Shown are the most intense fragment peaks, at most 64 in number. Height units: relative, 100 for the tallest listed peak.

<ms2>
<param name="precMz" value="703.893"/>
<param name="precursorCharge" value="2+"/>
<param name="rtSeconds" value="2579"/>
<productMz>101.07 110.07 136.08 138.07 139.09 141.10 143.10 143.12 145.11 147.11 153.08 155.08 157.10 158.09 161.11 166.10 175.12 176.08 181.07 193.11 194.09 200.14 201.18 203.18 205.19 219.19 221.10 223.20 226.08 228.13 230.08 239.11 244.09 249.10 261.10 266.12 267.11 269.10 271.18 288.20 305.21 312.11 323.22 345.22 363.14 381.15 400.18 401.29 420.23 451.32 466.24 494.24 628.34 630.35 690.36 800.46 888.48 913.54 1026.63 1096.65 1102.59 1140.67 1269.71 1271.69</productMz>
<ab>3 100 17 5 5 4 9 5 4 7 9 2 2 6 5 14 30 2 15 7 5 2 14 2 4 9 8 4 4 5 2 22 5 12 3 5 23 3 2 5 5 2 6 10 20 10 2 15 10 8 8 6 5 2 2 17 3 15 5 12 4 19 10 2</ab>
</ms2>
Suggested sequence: HENIIGINDILR, low, 50%; alternatively HENIIGINDIIR, low, 50%
The sequence fits with Ile and with Leu.
Explained peaks, assuming the first: 175.12 [y1], 288.20 [y2], 401.29 [y3], 630.35 [y5], 800.46 [y7], 913.54 [y8], 1026.63 [y9], 1140.67 [y10], 1269.71 [y11], 267.11 [b2], 381.15 [b3], 494.24 [b4], 158.09 [y1-NH3], 271.18 [y2-NH3], 249.10 [b2-H2O], 363.14 [b3-H2O], 239.11 [a2], 466.24 [a4], 200.14 [internal NI-CO], 226.08 [internal EN-H2O], 228.13 [internal NI], 230.08 [internal ND], 244.09 [internal EN], 400.18 [internal GIND], 110.07 [imm(H)]

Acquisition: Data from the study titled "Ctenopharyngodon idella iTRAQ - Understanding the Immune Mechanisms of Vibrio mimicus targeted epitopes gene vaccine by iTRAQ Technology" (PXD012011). The sample comes from Ctenopharyngodon idella. Digestion of the proteins employed trypsin. Spectrometer: Q Exactive.